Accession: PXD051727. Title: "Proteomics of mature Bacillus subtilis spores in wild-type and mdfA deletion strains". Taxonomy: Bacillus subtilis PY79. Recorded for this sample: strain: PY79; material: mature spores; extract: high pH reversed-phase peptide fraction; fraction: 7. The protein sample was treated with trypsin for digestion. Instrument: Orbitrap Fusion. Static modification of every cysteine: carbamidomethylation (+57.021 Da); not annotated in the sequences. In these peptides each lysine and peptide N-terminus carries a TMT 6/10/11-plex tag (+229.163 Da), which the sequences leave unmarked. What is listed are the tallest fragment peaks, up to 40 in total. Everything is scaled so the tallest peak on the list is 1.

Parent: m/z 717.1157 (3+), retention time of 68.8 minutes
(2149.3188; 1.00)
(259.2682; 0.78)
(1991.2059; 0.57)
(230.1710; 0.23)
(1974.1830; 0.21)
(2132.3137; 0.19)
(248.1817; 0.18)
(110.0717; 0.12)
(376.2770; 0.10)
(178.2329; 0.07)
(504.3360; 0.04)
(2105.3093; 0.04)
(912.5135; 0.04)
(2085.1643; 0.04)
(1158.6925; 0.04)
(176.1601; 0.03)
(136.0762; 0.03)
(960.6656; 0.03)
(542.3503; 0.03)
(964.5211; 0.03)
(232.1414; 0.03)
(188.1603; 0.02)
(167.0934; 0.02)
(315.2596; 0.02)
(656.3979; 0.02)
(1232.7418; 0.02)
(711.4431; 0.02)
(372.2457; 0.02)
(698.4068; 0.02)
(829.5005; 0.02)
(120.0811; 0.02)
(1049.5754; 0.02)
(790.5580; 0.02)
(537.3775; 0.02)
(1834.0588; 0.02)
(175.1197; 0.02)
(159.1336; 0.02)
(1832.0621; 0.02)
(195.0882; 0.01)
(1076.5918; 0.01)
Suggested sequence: ERFETAILGLGKK (prob. 0.90)
Modified residues: only the fixed ones
Molecular formula: C90[13C]12H172N21[15N]3O25
Theoretical neutral mass: 2148.3239 Da
Precursor mass error: +0.6 ppm
Matched intensity: 11%
Bonds covered: 4 of 12
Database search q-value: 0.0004
Neutral mass: 2148.325 Da
Fragment annotation: {"376.2770": "y1", "790.5580": "y3", "960.6656": "y5", "537.3775": "y6^2+", "1076.5918": "b7", "711.4431": "prec-NH3^3+", "120.0811": "F immonium", "230.1710": "cleaved tag"}